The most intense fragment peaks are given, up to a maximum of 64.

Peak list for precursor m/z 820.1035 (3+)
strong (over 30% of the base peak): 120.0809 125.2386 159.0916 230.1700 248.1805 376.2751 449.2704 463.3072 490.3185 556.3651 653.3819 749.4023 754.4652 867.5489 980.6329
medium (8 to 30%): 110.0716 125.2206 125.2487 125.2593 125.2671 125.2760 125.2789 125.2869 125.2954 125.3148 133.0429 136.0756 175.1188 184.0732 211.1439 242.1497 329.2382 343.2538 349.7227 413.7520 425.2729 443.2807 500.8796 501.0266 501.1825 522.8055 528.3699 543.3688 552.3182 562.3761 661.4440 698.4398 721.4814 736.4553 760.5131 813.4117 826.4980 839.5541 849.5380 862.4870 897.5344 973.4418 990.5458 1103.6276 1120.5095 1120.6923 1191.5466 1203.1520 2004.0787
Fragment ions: {"376.2751": "y1", "490.3185": "y2", "653.3819": "y3", "813.4117": "y4", "973.4418": "y5", "1120.5095": "y6", "1191.5466": "y7", "329.2382": "b1", "443.2807": "b2", "556.3651": "b3", "754.4652": "b5", "867.5489": "b6", "980.6329": "b7", "425.2729": "b2-H2O", "736.4553": "b5-H2O", "849.5380": "b6-H2O", "528.3699": "a3", "839.5541": "a6", "211.1439": "int(IP)", "120.0809": "F immonium", "133.0429": "C(cam) immonium", "136.0756": "Y immonium", "159.0916": "W immonium", "230.1700": "cleaved tag"}
ID: (+229.16)-VNIPTILWTAFC(+57.02)C(+57.02)YNK(+229.16) [secure, 99%]
Modified residues: a TMT 6/10/11-plex tag on the N-terminus, carbamidomethylation on C12, carbamidomethylation on C13 and a TMT 6/10/11-plex tag on K16; Formula: C108[13C]8H178N24[15N]2O28S2; Calculated mass: 2457.2954 Da; Explained intensity: 56%; Cleavages seen: 13 of 15; Precursor neutral mass: 2457.289 Da; Residues the ladder does not order: P4-T5, W8-T9

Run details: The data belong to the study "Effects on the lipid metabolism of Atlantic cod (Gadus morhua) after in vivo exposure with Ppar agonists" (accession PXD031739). The sample is from Gadus morhua. Sample conditions: material: liver. enzyme=trypsin. Run on Q Exactive, fragmented with HCD.